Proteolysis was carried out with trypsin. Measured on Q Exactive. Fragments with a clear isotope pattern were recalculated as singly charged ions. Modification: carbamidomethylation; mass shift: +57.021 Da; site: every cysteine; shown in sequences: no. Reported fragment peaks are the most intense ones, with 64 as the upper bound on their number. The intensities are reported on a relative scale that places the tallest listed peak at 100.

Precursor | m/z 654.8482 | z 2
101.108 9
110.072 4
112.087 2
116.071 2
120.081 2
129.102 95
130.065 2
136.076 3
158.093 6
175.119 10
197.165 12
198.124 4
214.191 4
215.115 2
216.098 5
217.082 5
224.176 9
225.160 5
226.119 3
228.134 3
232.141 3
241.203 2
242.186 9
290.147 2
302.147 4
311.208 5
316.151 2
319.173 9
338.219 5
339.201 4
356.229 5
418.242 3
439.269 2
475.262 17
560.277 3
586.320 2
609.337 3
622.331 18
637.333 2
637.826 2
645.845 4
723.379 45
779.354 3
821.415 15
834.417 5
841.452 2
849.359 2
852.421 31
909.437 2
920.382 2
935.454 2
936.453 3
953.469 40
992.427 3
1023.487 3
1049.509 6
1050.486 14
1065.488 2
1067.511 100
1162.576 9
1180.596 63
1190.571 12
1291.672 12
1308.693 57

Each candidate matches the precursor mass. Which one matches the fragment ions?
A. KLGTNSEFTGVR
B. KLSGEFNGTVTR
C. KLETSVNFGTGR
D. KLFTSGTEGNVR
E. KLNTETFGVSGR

E

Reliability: 0.99
What each peak is: y10 1067.511, y11 1180.596, precursor 1308.693, y7 723.379, y9 953.469, y8 852.421, y6 622.331, y5 475.262, y10-NH3 1050.486, y1 175.119, a1 101.108, b2-H2O 224.176, y11-H2O 1162.576, b2 242.186, y3 319.173, y10-H2O 1049.509, y1-NH3 158.093, y8-H2O 834.417, b3 356.229, NT internal 216.098, b3-H2O 338.219, b2-NH3 225.160, a2 214.191, b3-NH3 339.201, precursor-H2O^2 645.845, y3-NH3 302.147, LN internal 228.134, y2 232.141, y4 418.242, immonium F 120.081, immonium R-NH3 112.087, y9-H2O 935.454, b5 586.320, b4-H2O 439.269, y2-NH3 215.115